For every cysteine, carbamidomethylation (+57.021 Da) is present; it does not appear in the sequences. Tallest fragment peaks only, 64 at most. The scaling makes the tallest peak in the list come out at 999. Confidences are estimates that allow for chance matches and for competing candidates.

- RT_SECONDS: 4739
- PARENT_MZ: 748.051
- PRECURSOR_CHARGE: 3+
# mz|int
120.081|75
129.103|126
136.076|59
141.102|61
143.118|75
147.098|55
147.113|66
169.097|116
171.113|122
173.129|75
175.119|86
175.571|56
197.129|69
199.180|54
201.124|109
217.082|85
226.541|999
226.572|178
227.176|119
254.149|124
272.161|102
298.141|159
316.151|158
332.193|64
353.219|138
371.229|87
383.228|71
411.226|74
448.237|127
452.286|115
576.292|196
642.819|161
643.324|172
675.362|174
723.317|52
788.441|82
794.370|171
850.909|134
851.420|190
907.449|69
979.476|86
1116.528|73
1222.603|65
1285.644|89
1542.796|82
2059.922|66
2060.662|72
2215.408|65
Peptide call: ESVLLISTDPAHNLSDAFGQK
P(correct): 99%
PTMs: none
Explained intensity: 29%
Backbone bonds with an ion: 10 of 20
Order not shown by the fragments: E1-S2, S7-D9, P10-A11, N13-F18, G19-Q20
Assignments:
- F immonium, 120.08
- y1-H2O, 129.10
- y1, 147.11
- b2, 217.08
- b3-H2O, 298.14
- b3, 316.15
- y3, 332.19
- b4-H2O, 411.23
- y12²⁺, 642.82
- y12²⁺ M+1, 643.32
- y15²⁺, 794.37
- y16²⁺, 850.91
- y17²⁺, 907.45
- y9, 979.48
- y10, 1116.53

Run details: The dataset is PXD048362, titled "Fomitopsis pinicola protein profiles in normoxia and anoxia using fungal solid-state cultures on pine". Origin (species): Fomitopsis pinicola. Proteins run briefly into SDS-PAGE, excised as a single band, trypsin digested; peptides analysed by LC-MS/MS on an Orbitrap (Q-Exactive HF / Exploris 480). Digestion enzyme: trypsin. For these measurements the instrument was Orbitrap Exploris 480.